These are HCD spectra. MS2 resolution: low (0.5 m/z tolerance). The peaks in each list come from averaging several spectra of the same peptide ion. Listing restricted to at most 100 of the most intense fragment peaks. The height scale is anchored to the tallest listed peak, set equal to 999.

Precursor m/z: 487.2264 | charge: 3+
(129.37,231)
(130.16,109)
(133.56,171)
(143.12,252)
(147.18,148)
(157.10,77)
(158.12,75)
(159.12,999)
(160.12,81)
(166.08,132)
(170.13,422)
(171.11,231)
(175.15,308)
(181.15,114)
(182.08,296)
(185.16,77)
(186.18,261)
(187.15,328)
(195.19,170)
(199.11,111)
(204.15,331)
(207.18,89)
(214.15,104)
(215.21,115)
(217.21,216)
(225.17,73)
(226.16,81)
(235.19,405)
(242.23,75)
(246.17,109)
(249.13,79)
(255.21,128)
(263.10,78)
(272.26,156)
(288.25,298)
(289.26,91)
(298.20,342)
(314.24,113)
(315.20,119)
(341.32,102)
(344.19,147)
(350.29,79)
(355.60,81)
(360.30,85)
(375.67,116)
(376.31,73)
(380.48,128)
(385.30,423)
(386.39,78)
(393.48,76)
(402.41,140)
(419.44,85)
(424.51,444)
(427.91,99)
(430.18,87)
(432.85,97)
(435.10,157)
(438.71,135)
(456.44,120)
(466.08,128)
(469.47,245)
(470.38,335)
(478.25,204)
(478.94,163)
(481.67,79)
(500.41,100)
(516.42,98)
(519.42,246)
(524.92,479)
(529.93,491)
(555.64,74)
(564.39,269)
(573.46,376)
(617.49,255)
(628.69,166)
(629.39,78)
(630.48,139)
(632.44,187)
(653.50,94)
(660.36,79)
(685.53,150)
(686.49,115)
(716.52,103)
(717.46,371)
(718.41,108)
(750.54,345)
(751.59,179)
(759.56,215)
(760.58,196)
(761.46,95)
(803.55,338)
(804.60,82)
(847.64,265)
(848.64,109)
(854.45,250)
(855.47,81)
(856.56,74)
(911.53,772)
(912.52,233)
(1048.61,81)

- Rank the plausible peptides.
  WQPHGHGC[Carbamidomethyl]DLPR - 0.99

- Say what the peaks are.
  - 159.12: W immonium
- 911.53: y(8)+
- 524.92: y(9)++
- 385.30: y(3)+
- 573.46: y(10)++
- 717.46: y(6)+
- 298.20: b(2)-NH3+
- 175.15: y(1)+
- 854.45: y(7)+
- 912.52: y(8)+ isotope
- 272.26: y(2)+
- 255.21: y(2)-NH3+
- 456.44: y(8)++
- 315.20: b(2)+
- 718.41: y(6)+ isotope
- 500.41: y(4)+
- 427.91: y(7)++
- 1048.61: y(9)+
- 855.47: y(7)+ isotope
- 660.36: y(5)+
- 386.39: y(3)+ isotope
- 157.10: y(1)-H2O+

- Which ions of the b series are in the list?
  b2.

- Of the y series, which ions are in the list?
  y1, y2, y3, y4, y5, y6, y7, y8, y9 and y10.

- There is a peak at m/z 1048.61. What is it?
  mz=1048.61; ion=y(9)+; description=the last 9 residues (HGHGCDLPR), charge 1+